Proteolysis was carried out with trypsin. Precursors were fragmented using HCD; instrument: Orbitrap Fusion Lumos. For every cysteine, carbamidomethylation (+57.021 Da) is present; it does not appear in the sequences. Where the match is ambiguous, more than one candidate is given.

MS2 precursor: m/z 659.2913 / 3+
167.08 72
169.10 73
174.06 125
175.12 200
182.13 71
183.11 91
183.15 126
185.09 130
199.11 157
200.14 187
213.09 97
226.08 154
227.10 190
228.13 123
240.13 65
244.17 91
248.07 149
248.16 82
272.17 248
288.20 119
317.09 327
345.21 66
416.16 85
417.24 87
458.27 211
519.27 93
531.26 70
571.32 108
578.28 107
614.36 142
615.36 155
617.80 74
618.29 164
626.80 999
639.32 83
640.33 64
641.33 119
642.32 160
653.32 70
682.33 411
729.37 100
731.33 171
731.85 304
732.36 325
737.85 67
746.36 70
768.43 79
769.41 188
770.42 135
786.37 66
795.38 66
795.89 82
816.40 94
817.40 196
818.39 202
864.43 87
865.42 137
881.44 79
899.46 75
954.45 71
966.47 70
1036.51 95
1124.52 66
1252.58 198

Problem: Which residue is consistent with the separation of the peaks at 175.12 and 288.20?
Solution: The observed gap, 113.08, agrees with the residue mass of leucine or isoleucine (L/I), 113.08.

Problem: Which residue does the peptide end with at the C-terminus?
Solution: Arginine, R.

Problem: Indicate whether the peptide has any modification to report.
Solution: Yes, namely phosphorylation on S3.

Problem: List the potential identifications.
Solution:
  SCS[+79.9663]VPLPSNHGEVDELR (probable, 95%)

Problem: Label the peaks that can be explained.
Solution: 175.12 is y1, 248.07 is b2, 288.20 is y2, 317.09 is b3-H3PO4, 416.16 is b4-H3PO4, 417.24 is y3, 617.80 is y11-H2O^2, 626.80 is y11^2, 731.33 is b14-H3PO4^2, 817.40 is y7, 1252.58 is y11

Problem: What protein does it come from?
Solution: Patatin-like phospholipase domain-containing protein 7 (Pnpla7, A2AJ88), residues 377 to 393.

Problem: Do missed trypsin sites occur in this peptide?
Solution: None were missed.